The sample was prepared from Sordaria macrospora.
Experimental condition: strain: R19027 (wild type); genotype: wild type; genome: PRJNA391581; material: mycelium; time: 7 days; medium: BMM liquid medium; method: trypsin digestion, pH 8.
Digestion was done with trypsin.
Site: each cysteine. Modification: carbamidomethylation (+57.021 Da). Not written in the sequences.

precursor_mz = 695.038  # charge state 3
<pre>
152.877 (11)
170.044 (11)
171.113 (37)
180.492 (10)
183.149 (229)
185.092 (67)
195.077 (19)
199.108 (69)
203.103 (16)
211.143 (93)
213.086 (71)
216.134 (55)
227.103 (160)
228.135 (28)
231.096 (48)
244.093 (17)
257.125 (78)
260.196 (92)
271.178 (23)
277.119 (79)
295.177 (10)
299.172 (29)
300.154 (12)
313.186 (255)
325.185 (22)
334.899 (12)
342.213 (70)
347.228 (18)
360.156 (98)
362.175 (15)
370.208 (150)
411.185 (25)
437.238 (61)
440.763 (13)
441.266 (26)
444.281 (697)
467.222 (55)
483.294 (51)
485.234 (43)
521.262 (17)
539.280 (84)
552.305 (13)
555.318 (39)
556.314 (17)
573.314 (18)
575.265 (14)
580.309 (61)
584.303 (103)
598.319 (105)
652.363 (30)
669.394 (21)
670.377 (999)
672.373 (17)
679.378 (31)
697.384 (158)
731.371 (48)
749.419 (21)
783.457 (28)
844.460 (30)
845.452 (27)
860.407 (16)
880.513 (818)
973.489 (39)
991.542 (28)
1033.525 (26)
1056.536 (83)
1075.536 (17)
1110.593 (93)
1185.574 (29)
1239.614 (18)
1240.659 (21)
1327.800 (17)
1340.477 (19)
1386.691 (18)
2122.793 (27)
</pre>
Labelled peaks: 260.196 = y2 +KL | 347.228 = y3 +S | 444.281 = y4 +P | 573.314 = y5 +E | 670.377 = y6 +P | 783.457 = y7 +L | 880.513 = y8 +P | 440.763 = y8++ | 1110.593 = y10 +TE | 1386.691 = y12 +FE | 171.113 = b2 +IG | 228.135 = b3 +G | 299.172 = b4 +A | 370.208 = b5 +A | 483.294 = b6 +L | 598.319 = b7 +D | 697.384 = b8 +V | 844.460 = b9 +F | 973.489 = b10 +E | 555.318 = y5-H2O | 652.363 = y6-H2O | 991.542 = y9-H2O | 580.309 = b7-H2O | 679.378 = b8-H2O | 1056.536 = b11-H2O | 1185.574 = b12-H2O | 271.178 = a4 | 342.213 = a5 | 669.394 = a8 | 183.149 = int PL-CO | 185.092 = int PS | 199.108 = int EP-CO | 203.103 = int ET-CO | 211.143 = int PL | 213.086 = int ET-H2O | 216.134 = int SK | 227.103 = int EP | 231.096 = int ET | 257.125 = int GGAA | 277.119 = int FE | 295.177 = int PSK-H2O | 300.154 = int ALD | 313.186 = int PSK | 411.185 = int PEPS | 437.238 = int EPLP | 539.280 = int PEPSK
Best candidate: IGGAALDVFETEPLPEPSKL
Reliability: almost certain
Explained intensity: 87%
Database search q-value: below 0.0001
Taxon: Sordaria macrospora
Precursor neutral mass: 2082.092 Da
Termini: one end was not made by the enzyme
Stretches of unproven order: I1-G2, T11-E12, K19-L20